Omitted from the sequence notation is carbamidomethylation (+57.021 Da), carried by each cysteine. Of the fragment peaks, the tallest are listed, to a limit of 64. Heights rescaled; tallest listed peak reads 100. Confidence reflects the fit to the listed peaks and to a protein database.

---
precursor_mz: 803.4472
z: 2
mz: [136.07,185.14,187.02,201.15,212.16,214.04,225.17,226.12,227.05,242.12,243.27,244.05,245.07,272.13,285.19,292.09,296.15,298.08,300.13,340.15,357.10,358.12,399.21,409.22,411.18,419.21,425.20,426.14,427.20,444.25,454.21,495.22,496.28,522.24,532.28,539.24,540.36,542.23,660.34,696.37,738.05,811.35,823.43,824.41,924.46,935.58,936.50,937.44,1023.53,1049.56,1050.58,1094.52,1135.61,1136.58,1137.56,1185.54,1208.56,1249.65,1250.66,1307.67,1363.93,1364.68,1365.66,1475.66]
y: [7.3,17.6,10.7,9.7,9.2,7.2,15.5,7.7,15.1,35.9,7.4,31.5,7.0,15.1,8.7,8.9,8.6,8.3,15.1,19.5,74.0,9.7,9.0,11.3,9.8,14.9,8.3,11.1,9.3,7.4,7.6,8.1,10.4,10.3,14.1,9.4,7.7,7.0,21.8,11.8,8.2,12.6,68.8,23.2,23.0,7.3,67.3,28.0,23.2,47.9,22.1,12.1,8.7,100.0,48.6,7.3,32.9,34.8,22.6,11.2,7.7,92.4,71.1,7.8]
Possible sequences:
* IQDLSLLYQLFSR(+10.01) (prob. 99%)
Modifications: a heavy SILAC label on R13; Chemical formula: C68[13C]6H118N14[15N]4O21; Calculated monoisotopic mass: 1604.8802 Da; Share of listed intensity explained: 68%; Neutral mass: 1604.880 Da; Stretches of unproven order: I1-Q2
Peak labels:
| m/z | ion |
|---|---|
| 185.14 | y(1) |
| 272.13 | y(2) |
| 419.21 | y(3) |
| 532.28 | y(4) |
| 660.34 | y(5) |
| 823.43 | y(6) |
| 936.50 | y(7) |
| 1049.56 | y(8) |
| 1136.58 | y(9) |
| 1249.65 | y(10) |
| 1364.68 | y(11) |
| 242.12 | b(2) |
| 357.10 | b(3) |
| 1475.66 | y(12)-NH3 |
| 738.05 | y(12)-H2O(2+) |
| 225.17 | b(2)-NH3 |
| 340.15 | b(3)-NH3 |
| 539.24 | b(5)-H2O |
| 214.04 | a(2) |
| 136.07 | imm Y |
| 358.12 | b(3) M+1 |
| 824.41 | y(6) M+1 |
| 937.44 | y(7) M+1 |
| 1050.58 | y(8) M+1 |
| 1137.56 | y(9) M+1 |
| 1250.66 | y(10) M+1 |
| 1365.66 | y(11) M+1 |

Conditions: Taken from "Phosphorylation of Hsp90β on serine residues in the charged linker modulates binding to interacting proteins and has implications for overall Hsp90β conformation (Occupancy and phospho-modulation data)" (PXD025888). The material is from Homo sapiens. Acquired on Orbitrap Fusion. Fragments were measured at unit resolution, so match them within 0.5 m/z.